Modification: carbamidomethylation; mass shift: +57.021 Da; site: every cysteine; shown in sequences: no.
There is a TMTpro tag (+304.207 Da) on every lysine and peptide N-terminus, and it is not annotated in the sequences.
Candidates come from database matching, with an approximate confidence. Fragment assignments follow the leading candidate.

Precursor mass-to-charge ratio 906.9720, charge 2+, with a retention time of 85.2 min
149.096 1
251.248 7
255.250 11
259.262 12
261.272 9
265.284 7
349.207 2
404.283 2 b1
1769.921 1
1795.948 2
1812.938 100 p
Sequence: VVSVTQNSEFENR
Confidence: weak
Close rivals: none found
Precursor neutral mass: 1811.929 Da

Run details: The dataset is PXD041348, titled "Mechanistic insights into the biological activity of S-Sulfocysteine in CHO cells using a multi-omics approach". The sample derives from Cricetulus griseus. The sample: run type: fraction series; strain: CHO-K1 GS; material: cells; extract: tryptic peptides, high pH reversed-phase fraction; fraction: fraction 2. The digestion used trypsin. The instrument used was timsTOF Pro.